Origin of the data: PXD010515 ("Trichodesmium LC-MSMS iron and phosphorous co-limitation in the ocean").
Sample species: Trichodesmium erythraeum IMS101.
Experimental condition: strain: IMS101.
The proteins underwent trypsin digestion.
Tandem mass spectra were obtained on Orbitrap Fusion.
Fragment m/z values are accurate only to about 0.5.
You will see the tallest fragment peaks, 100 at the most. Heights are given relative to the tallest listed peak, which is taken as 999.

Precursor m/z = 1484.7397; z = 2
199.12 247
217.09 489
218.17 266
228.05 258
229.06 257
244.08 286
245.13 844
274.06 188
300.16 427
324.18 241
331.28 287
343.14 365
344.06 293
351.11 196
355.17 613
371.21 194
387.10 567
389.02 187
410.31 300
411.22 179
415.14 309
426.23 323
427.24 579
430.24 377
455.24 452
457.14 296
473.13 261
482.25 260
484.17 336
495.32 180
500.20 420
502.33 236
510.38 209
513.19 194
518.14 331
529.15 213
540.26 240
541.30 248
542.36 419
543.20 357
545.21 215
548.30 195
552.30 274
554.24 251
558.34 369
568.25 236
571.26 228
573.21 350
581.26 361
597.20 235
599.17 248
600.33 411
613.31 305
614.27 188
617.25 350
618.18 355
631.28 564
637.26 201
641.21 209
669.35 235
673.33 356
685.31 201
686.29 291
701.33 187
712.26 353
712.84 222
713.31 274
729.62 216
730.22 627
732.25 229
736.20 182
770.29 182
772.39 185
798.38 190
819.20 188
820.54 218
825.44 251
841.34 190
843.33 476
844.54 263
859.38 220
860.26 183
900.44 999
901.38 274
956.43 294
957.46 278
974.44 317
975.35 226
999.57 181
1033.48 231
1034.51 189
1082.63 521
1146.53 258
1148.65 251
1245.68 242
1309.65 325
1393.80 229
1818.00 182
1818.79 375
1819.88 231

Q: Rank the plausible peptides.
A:
1. MILSGELDDLPEQAFYM(ox)VGGIDQVIAK: 99%

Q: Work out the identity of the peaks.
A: 900.44 [y9+] | 245.13 [b2+] | 427.24 [b4-H2O+] | 631.28 [b6+] | 217.09 [a2+] | 843.33 [y8+] | 430.24 [y4+] | 558.34 [y5+] | 673.33 [y6+] | 484.17 [b5-H2O+] | 1309.65 [y12+] | 974.44 [b9+] | 613.31 [b6-H2O+] | 956.43 [b9-H2O+] | 331.28 [y3+] | 901.38 [y9+ M+1] | 1146.53 [y11+] | 825.44 [y8-H2O+] | 541.30 [y5-NH3+] | 540.26 [y5-H2O+] | 502.33 [b5+] | 975.35 [b9+ M+1] | 859.38 [b8+] | 841.34 [b8-H2O+] | 999.57 [y10+]

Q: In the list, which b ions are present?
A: b2, b5, b6, b8 and b9.

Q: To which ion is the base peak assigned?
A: Peak at m/z 900.44, assigned y9+: the last 9 residues (GGIDQVIAK), charge 1+.

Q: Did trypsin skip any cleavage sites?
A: Missed cleavages: none.